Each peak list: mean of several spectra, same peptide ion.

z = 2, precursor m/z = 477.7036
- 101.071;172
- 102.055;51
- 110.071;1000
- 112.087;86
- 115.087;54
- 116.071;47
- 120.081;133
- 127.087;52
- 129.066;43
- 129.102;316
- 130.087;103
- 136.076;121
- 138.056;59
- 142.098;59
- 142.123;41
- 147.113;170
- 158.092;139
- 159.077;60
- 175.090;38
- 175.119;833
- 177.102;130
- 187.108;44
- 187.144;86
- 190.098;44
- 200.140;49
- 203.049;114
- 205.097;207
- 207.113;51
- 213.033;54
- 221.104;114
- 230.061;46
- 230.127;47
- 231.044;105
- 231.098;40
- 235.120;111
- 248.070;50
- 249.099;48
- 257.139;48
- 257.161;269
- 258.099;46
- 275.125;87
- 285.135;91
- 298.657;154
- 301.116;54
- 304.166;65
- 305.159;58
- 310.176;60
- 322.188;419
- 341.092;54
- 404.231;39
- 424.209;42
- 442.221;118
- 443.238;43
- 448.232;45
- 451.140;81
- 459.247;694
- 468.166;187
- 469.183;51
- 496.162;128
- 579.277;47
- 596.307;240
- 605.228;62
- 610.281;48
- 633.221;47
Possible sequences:
- C(+39.99)SQHHFR 99%
Modifications: cyclised carbamidomethylation on C1
Bond coverage: 5 of 6
Source protein: 2-oxoglutarate dehydrogenase E1 component (sucA, P0AFG3)
Species: Escherichia coli
Assigned peaks: 101.071 is imm Q, 110.071 is imm H, 112.087 is imm R-NH3, 120.081 is imm F, 158.092 is y1-NH3, 175.119 is y1, 203.049 is a2, 213.033 is b2-H2O, 231.044 is b2, 257.139 is int HF-CO, 275.125 is int HH, 285.135 is int HF, 298.657 is y4++, 305.159 is y2-NH3, 322.188 is y2, 341.092 is b3-H2O, 442.221 is y3-NH3, 459.247 is y3, 468.166 is a4, 496.162 is b4, 579.277 is y4-NH3, 596.307 is y4, 605.228 is a5, 633.221 is b5

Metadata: The sample analysed here came from Escherichia coli. Ion dissociation was performed by HCD.